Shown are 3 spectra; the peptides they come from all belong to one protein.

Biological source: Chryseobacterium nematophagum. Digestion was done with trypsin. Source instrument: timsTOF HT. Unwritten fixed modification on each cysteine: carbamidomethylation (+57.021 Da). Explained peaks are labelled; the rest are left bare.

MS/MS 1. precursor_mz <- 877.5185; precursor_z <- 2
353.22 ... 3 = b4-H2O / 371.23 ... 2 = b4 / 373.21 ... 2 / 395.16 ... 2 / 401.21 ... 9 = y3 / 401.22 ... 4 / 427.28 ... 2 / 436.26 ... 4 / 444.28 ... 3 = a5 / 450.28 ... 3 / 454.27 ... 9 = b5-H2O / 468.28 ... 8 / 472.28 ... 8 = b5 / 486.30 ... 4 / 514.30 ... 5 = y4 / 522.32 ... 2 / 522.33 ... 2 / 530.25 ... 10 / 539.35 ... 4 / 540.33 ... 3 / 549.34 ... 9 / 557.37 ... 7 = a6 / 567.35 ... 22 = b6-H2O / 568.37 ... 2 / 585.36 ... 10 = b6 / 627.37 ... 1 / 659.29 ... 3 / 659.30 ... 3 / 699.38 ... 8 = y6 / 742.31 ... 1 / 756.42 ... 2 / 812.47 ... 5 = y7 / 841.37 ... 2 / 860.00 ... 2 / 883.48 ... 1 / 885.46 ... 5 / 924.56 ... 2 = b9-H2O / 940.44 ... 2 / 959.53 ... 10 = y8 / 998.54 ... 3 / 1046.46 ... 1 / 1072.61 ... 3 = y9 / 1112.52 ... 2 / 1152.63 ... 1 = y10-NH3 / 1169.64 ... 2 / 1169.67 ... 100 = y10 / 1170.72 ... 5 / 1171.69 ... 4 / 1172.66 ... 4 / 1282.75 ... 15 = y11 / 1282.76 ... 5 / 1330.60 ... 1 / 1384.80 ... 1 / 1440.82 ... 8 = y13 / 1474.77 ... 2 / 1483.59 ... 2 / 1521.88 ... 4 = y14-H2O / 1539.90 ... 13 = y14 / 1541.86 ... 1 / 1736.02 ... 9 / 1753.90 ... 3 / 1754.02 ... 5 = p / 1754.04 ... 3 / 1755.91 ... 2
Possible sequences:
#1 TLVGTLPIFLNALPER (confident)

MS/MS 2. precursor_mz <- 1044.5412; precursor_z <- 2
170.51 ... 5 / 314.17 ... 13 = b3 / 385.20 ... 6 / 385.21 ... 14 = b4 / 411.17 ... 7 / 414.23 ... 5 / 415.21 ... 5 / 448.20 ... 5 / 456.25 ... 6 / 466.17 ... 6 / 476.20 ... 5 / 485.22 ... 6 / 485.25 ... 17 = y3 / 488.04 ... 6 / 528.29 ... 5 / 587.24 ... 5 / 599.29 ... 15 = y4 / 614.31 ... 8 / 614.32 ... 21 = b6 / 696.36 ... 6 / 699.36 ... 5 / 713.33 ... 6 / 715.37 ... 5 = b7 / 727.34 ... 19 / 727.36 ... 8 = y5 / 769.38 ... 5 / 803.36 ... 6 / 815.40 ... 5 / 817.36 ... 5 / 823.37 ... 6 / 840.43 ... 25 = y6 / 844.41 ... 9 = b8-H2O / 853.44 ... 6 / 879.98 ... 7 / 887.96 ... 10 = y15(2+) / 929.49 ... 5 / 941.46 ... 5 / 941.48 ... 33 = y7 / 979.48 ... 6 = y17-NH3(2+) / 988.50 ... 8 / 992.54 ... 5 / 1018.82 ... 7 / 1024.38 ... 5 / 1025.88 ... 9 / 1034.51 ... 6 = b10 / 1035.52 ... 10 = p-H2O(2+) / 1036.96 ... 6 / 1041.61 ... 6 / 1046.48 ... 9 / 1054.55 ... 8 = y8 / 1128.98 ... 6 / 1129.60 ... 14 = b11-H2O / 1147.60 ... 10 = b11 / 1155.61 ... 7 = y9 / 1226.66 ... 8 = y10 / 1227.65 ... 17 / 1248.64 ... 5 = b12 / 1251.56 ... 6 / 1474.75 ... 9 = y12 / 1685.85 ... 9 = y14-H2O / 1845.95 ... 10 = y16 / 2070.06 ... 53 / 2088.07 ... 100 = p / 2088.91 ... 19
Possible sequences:
#1 IEAATQTFATITLQNYFR (confident)

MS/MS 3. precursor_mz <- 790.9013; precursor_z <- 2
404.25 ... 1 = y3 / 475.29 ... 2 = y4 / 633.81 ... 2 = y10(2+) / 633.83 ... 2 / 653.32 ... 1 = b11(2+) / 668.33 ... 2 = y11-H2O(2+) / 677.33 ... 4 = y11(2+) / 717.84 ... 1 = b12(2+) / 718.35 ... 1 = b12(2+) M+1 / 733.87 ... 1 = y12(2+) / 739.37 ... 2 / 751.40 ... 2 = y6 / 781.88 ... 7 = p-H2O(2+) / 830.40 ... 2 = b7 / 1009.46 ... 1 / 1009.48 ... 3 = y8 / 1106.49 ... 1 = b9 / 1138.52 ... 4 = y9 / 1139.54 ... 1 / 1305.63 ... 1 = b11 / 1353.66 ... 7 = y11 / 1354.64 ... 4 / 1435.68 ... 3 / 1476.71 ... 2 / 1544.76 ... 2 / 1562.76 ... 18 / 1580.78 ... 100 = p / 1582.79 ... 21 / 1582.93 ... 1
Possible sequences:
#1 NLSKEEEFEAKEK (confident)

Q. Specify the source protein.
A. Protein translocase subunit SecA (secA, A0A3M7TCD5).

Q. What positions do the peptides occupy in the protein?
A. TLVGTLPIFLNALPER (200-215), NLSKEEEFEAKEK (465-477), IEAATQTFATITLQNYFR (547-564).

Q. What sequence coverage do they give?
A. The peptides include 47 of the 1024 residues of the protein (5%).